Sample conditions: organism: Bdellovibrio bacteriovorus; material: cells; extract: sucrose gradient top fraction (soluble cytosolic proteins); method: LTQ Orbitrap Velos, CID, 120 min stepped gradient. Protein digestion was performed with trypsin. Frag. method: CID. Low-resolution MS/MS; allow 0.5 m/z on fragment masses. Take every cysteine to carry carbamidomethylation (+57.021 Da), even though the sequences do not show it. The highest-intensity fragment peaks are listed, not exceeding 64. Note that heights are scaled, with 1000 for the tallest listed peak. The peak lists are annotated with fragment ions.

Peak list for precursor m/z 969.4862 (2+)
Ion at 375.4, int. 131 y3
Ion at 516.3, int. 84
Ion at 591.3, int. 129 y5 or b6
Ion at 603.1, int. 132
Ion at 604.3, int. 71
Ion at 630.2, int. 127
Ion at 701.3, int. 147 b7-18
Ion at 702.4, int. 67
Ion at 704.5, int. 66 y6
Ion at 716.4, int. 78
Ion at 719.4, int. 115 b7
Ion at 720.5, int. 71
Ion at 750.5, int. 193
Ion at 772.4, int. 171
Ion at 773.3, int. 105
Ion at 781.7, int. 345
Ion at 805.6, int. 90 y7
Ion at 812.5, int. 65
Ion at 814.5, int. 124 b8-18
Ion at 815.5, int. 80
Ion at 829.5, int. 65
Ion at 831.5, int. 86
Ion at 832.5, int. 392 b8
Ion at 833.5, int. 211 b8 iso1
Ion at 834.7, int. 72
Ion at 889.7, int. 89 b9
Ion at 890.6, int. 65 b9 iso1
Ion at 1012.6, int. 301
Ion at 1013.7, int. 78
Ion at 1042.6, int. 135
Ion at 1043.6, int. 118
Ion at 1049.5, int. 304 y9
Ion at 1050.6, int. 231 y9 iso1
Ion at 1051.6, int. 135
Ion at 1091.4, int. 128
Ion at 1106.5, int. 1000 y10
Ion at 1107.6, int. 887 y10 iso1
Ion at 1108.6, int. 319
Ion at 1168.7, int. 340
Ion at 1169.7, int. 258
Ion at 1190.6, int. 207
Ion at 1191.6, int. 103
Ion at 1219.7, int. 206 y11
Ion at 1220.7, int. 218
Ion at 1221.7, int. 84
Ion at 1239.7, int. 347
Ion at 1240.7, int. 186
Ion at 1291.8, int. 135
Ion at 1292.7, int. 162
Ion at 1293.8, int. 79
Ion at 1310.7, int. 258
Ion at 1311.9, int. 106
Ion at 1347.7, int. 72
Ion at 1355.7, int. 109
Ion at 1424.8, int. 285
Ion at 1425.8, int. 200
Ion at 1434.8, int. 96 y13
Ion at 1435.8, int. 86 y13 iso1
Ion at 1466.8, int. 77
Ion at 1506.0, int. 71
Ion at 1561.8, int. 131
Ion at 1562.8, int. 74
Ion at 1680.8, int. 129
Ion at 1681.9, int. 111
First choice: VIGYASQIGPM(+15.99)TLTDAER
How sure: almost certain, 99%
Precursor mass error: +0.7 ppm; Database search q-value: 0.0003; From protein: Chorismate synthase (aroC, Q6MHP7); Protein positions: 157-174; Protein's organism: Bdellovibrio bacteriovorus; Order not shown by the fragments: V1-A5, S6-Q7, P10-M11, L13-D15, A16-R18